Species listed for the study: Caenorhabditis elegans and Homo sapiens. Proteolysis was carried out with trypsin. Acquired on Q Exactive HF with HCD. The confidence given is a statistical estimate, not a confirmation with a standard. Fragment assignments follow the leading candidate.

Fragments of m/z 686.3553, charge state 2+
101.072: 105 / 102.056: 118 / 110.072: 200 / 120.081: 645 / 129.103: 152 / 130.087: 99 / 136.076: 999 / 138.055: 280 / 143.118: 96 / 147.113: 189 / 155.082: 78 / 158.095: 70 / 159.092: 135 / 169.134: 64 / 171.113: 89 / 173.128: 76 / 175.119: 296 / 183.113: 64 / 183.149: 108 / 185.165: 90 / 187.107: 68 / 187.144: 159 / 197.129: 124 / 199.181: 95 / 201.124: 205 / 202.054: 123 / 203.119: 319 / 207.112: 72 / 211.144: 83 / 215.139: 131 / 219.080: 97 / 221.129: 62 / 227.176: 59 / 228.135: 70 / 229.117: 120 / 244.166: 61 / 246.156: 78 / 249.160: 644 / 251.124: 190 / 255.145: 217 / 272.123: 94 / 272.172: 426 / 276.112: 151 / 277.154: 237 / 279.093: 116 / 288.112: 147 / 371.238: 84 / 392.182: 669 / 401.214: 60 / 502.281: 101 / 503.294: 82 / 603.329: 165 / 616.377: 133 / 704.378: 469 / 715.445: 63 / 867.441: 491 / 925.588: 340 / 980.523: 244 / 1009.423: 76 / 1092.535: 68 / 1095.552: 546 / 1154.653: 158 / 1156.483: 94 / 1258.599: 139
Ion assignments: y1+ at 175.119, y2+ at 272.172, y3+ at 371.238, y4+ at 502.281, y5+ at 603.329, y6+ at 704.378, y7+ at 867.441, y8+ at 980.523, y9+ at 1095.552, b2+ at 277.154, b3+ at 392.182, y1-NH3+ at 158.095, y2-NH3+ at 255.145, a2+ at 249.160, int VP-CO at 169.134, int VP at 197.129, int DL-CO at 201.124, int DL at 229.117, Imm-Y at 136.076
Peptide candidates:
#1 IYDLYTTMVPR - secure, 99%
Error: +4.1 ppm
Neutral mass: 1370.696 Da
Probable second peptide in the scan: AM[+15.9949]GGDPLVLLTNR, charge 2, m/z 686.87; its peaks: b2+ at 219.080, y4+ at 503.294, y5+ at 616.377, y6+ at 715.445, y8+ at 925.588, y11+ at 1154.653